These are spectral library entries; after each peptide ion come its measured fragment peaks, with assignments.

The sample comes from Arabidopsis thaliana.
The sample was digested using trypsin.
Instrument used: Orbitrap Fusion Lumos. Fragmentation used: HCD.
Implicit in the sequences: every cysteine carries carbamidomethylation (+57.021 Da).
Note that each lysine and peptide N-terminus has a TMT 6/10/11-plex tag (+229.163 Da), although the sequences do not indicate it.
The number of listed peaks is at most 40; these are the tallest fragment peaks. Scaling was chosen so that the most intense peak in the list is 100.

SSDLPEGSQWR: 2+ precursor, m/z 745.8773
• 158.093  8 "y1-NH3"
• 159.092  13 "Imm-W"
• 175.119  27 "y1"
• 178.309  15
• 230.170  51 "whole tag"
• 235.083  9
• 269.114  20
• 287.088  11
• 287.124  10
• 317.203  13 "b1"
• 344.110  15
• 344.146  10
• 344.173  13 "y2-NH3"
• 376.277  24
• 404.235  8 "b2"
• 505.320  22
• 519.263  100 "b3"
• 592.352  16
• 604.389  26
• 632.347  50 "b4"
• 633.312  27 "y5"
• 691.421  16
• 703.457  24
• 736.873  16 "precursor-H2O 2+"
• 774.494  7
• 842.383  7 "y7-NH3"
• 858.443  18 "b6"
• 859.409  43 "y7"
• 889.521  16
• 915.464  9 "b7"
• 972.493  79 "y8"
• 1002.495  9 "b8"
• 1049.570  11
• 1130.556  15 "b9"
• 1174.554  12 "y10"
• 1261.582  13
• 1316.604  9
• 1332.622  22
• 1333.622  55
• 1336.630  21
Chance of being right: 99%

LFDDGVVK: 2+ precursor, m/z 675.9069
• 110.071  16
• 120.081  15 "Imm-F"
• 136.076  28
• 175.119  16
• 178.306  26
• 178.316  18
• 198.076  40
• 230.171  98 "whole tag"
• 248.181  25
• 299.088  12
• 311.161  85
• 315.260  21 "a1"
• 343.255  37 "b1"
• 349.155  11
• 376.277  100 "y1"
• 424.246  14
• 463.309  11
• 475.346  24 "y2"
• 489.361  18
• 490.323  12 "b2"
• 504.336  17
• 563.341  11
• 605.351  46 "b3"
• 631.436  61 "y4"
• 687.406  13
• 720.378  51 "b4"
• 745.394  12
• 746.464  31 "y5"
• 777.401  13 "b5"
• 816.397  11
• 844.463  16 "y6-NH3"
• 861.490  14 "y6"
• 876.469  25 "b6"
• 886.490  13
• 975.528  26
• 1008.558  37 "y7"
• 1121.641  16
• 1192.677  25
• 1193.678  57
• 1196.688  35
Chance of being right: 98%

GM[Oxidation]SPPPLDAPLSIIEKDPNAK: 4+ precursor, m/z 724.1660
• 136.076  34
• 178.304  20
• 178.314  72
• 230.171  53 "whole tag"
• 233.129  35
• 261.124  31
• 280.166  21 "internal-PLS-H2O"
• 295.663  31
• 298.177  16 "internal-PLS"
• 300.655  29
• 309.660  31
• 326.173  21 "internal-PLD"
• 358.187  23
• 376.277  58 "y1"
• 497.285  17
• 503.251  19 "b3-H2O"
• 520.277  22 "internal-PPPLD"
• 521.262  89 "b3"
• 562.358  16
• 565.852  25 "y6 2+"
• 630.374  39 "y7 2+"
• 658.411  100 "y4"
• 685.410  37
• 686.917  54 "y8 2+"
• 709.697  21
• 743.459  24 "y9 2+"
• 773.438  19 "y5"
• 786.976  61 "y10 2+"
• 839.485  31
• 843.517  21 "y11 2+"
• 892.045  78 "y12 2+"
• 919.418  24
• 927.559  17 "y13 2+"
• 1002.552  18
• 1004.439  37
• 1040.534  32 "b8"
• 1073.589  47
• 1111.571  51 "b9"
• 1117.519  27
• 1125.677  25
Chance of being right: 99%

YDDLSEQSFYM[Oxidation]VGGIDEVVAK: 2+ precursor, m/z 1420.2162
• 148.642  6
• 178.314  7
• 230.170  57 "whole tag"
• 365.239  8 "a1"
• 376.276  45 "y1"
• 393.234  15 "b1"
• 447.313  52 "y2"
• 508.261  38 "b2"
• 546.382  37 "y3"
• 551.303  6
• 623.288  100 "b3"
• 645.450  19 "y4"
• 736.372  27 "b4"
• 756.481  6 "y5-H2O"
• 774.493  28 "y5"
• 795.409  6 "a5"
• 823.403  23 "b5"
• 889.519  16 "y6"
• 924.451  13 "a6"
• 934.436  6 "b6-H2O"
• 952.446  32 "b6"
• 969.472  11
• 1052.507  8 "a7"
• 1059.622  11 "y8"
• 1080.504  33 "b7"
• 1116.645  31 "y9"
• 1139.538  7 "a8"
• 1149.525  14 "b8-H2O"
• 1167.536  26 "b8"
• 1215.712  13 "y10"
• 1286.608  11 "a9"
• 1296.590  11 "b9-H2O"
• 1298.750  12 "y11-CH4SO"
• 1314.604  17 "b9"
• 1388.208  11 "precursor-CH4SO 2+"
• 1388.709  39
• 1449.670  12 "a10"
• 1461.813  7 "y12-CH4SO"
• 1477.667  15 "b10"
• 1560.699  9 "b11-CH4SO"
Chance of being right: 99%